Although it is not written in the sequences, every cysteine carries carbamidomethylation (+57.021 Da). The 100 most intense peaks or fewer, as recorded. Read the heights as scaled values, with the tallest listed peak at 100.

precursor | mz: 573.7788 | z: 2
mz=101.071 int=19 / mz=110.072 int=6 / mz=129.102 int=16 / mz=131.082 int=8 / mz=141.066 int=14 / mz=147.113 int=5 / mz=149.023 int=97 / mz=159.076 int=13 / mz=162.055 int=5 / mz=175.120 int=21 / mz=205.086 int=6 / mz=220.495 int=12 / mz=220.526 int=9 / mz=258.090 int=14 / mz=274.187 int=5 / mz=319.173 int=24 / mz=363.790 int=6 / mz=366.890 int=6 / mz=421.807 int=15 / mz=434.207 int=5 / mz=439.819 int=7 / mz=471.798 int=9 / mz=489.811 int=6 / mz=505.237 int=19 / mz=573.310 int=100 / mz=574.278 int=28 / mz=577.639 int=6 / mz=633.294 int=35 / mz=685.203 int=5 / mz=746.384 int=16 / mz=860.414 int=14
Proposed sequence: GTQNIQADGSR
Estimated probability: 0.99
Close rivals: none found
Precursor error: +0.5 ppm
Matched intensity: 34%
Backbone bonds with an ion: 8 of 10
Observed mass: 1145.543 Da
Residues whose order the peaks leave open: G1-T2, G9-S10
Fragment matches: 633.294: y6; 319.173: y3; 175.120: y1; 505.237: y5; 101.071: immonium Q; 746.384: y7; 860.414: y8; 141.066: b2-H2O; 159.076: b2; 131.082: a2; 434.207: y4

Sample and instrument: Proteins were digested with trypsin. Spectra from Orbitrap Fusion. Multiply charged fragments may be listed at their singly charged m/z, since the data were charge-deconvoluted.